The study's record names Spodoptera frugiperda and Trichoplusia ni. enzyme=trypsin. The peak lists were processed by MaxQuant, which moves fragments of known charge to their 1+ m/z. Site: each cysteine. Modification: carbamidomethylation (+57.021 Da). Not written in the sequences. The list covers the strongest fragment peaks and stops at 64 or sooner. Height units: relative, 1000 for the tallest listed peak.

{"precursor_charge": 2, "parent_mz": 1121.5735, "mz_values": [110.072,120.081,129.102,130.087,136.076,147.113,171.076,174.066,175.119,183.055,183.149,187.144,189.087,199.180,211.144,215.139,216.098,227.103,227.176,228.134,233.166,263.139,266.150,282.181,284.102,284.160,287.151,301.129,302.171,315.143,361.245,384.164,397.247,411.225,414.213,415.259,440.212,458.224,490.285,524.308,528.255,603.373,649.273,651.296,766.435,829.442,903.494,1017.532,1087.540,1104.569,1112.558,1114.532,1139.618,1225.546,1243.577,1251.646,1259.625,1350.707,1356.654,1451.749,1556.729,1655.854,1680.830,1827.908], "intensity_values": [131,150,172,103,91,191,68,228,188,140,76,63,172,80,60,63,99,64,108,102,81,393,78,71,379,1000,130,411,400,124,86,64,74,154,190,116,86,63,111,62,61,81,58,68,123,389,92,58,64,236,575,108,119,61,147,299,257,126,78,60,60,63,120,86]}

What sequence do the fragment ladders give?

The precursor appears at m/z 1121.5735 with charge 2+; its neutral mass is 2241.132 Da.

y-ion series, C-terminus onward, starting at 19.018 (water plus a proton):
y1 147.113: +128.095 = K
y3 361.245: +214.132 = a gap that fits L/I + T (order open)
y4 490.285: +129.040 = E
y5 603.373: +113.088 = L/I
y6 766.435: +163.062 = Y
y7 903.494: +137.059 = H
y8 1017.532: +114.038 = N
y9 1104.569: +87.037 = S
y10 1251.646: +147.077 = F
y11 1350.707: +99.061 = V
y12 1451.749: +101.042 = T
y14 1680.830: +229.081 = a gap that fits D + N (order open)
y15 1827.908: +147.078 = F
From the final y ion to the whole peptide (MH+): 414.23 = a gap, left open

The b series is read from the N-terminus and starts from a proton (1.007):
b2 189.087: +188.080 = a gap that fits G + M, or S + T (order open)
b3 302.171: +113.084 = L/I
b4 415.259: +113.088 = L/I

Sequence with mass gaps: {188.080}LLF{229.081}TVFSNHYLE{214.132}K. Each L may be isoleucine.

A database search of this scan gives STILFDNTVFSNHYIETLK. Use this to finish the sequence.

- ST: calculated 188.080, observed 188.080
- DN: calculated 229.070, observed 229.081
- TL: calculated 214.132, observed 214.132
Whole peptide: calculated 2241.132 Da, measured 2241.132.

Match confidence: 99%
Interpreted peaks:
110.072: imm. H
120.081: imm. F
129.102: y1-H2O
130.087: y1-NH3
136.076: imm. Y
147.113: y1
171.076: b2-H2O
187.144: int(TI-CO)
189.087: b2
199.180: int(IL-CO)
215.139: int(TI)
216.098: int(NT)
227.176: int(IL)
284.160: b3-H2O
301.129: int(HY)
302.171: b3
361.245: y3
397.247: b4-H2O
414.213: int(HYI)
415.259: b4
490.285: y4
528.255: int(NHYI)
603.373: y5
766.435: y6
903.494: y7
1017.532: y8
1087.540: y9-NH3
1104.569: y9
1112.558: p-H2O(2+)
1251.646: y10
1350.707: y11
1451.749: y12
1680.830: y14
1827.908: y15